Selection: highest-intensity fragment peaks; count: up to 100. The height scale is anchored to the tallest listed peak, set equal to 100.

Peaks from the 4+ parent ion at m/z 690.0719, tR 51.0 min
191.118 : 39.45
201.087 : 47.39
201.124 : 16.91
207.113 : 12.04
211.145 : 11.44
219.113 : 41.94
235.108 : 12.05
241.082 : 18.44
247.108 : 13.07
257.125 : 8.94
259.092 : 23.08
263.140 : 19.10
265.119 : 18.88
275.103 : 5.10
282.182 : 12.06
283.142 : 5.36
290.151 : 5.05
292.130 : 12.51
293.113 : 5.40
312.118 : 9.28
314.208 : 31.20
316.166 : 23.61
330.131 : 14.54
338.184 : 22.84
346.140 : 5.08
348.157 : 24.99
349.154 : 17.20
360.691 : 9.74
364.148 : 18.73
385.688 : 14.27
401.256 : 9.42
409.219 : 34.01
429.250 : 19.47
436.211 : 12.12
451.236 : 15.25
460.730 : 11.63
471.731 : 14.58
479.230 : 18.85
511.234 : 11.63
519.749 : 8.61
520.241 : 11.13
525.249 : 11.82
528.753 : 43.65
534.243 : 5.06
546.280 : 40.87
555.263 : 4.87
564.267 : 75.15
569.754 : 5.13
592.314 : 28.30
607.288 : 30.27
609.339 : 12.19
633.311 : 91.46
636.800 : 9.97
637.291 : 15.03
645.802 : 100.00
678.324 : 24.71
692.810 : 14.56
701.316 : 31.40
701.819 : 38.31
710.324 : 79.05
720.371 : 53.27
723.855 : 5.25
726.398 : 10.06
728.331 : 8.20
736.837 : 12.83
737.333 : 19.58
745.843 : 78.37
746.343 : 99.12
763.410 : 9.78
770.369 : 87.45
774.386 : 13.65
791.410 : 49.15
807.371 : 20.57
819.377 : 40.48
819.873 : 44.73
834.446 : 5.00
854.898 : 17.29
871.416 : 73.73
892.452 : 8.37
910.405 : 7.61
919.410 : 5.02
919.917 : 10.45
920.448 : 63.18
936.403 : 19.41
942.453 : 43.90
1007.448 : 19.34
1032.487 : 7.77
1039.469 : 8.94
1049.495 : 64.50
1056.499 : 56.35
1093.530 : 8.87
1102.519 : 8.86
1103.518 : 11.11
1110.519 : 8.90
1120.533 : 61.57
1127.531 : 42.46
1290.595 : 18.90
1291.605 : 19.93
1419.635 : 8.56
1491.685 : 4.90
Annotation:
y2: 338.184
y3: 409.219
y4: 546.280
y5: 633.311
y6: 770.369
y6(2+): 385.688
y7: 871.416
y7(2+): 436.211
y8: 942.453
y8(2+): 471.731
y9: 1056.499
y9(2+): 528.753
y10: 1127.531
y10(2+): 564.267
y11: 1290.595
y11(2+): 645.802
y12: 1419.635
y12(2+): 710.324
y13(2+): 745.843
y14(2+): 819.377
y15(2+): 854.898
y16(2+): 919.410
b2: 211.145
b3: 282.182
b4: 429.250
b5: 592.314
b6: 720.371
b7: 791.410
b8: 920.448
b9: 1049.495
b10: 1120.533
b22(3+): 807.371
y9-NH3: 1039.469
y9-H2O(2+): 519.749
y9-NH3(2+): 520.241
y10-H2O(2+): 555.263
y11-H2O(2+): 636.800
y11-NH3(2+): 637.291
y12-H2O(2+): 701.316
y13-H2O(2+): 736.837
y13-NH3(2+): 737.333
y16-H2O(2+): 910.405
b7-NH3: 774.386
b10-H2O: 1102.519
a4: 401.256
a7: 763.410
a8: 892.452
internal-AF-CO: 191.118
internal-AE: 201.087
internal-YA-CO: 207.113
internal-AF: 219.113
internal-YA: 235.108
internal-EE-H2O: 241.082
internal-ANA: 257.125
internal-EE: 259.092
internal-EY-CO: 265.119
internal-EY-H2O: 275.103
internal-AFA: 290.151
internal-YQ: 292.130
internal-EY: 293.113
internal-AEE-H2O: 312.118
internal-PAF: 316.166
internal-AEE: 330.131
internal-AEY-H2O: 346.140
internal-EAF: 348.157
internal-AEY: 364.148
internal-PAFY: 479.230
internal-PAFYQ: 607.288
internal-PAFYQA: 678.324
y12-H2O(2+) M+1: 701.819
y13(2+) M+1: 746.343
y14(2+) M+1: 819.873
y16(2+) M+1: 919.917
b10-H2O M+1: 1103.518
y11 M+1: 1291.605
Top hit: LPAFYQAEEAFAEYANATHSHAYR (prob. 0.60); or PLAFYQAEEAFAEYANATHSHAYR (prob. 0.35)
These differ by one swap of neighbours.
Observed mass: 2756.258 Da

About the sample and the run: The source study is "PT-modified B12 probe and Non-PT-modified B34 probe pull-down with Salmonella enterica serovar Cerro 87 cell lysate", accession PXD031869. The sample is from Salmonella enterica subsp. enterica serovar Cerro. Sample details: strain: Cerro 87; material: cell lysate pull-down; medium: LB; treatment: PT-modified DNA probe B12 pull-down. Protease for the digest: trypsin. MS instrument: Q Exactive.